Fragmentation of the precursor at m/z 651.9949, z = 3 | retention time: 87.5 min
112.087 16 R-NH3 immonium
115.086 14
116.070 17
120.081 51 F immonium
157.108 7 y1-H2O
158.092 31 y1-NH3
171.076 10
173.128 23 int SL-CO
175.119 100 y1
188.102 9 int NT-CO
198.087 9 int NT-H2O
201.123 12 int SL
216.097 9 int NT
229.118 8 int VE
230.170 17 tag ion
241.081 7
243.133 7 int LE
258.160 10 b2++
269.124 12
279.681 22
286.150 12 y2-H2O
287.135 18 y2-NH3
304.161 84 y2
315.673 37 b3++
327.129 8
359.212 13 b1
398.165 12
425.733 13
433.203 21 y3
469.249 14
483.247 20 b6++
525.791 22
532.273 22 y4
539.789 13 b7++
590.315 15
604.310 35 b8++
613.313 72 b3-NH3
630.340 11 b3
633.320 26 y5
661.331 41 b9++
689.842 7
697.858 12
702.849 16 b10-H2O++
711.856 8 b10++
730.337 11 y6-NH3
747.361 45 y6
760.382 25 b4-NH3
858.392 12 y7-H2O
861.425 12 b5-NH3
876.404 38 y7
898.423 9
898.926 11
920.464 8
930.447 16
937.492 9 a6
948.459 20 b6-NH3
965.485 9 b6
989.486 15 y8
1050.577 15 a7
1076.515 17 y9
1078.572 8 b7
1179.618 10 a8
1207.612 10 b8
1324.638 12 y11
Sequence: [TMT6plex]-ERDFTSLENTVEER (almost certain)
Elemental formula: C79[13C]4H133N22[15N]O31 | Calculated monoisotopic mass: 1952.9642 Da | Precursor mass error: -0.7 ppm | Matched intensity: 82% | Bond coverage: 12 of 13 | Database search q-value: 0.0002 | Protein match: Cytoskeleton-associated protein 4 (CKAP4, Q07065) | Taxon: Homo sapiens | Residues the ladder does not order: F4-T5

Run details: The sample material stems from Homo sapiens. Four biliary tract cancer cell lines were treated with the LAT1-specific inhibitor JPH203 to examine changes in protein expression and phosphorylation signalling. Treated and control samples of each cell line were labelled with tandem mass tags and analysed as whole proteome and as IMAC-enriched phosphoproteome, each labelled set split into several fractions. The sample: strain: KKU-100; material: biliary tract cancer cells; extract: whole proteome. Enzyme: trypsin. Spectra were acquired on Q Exactive.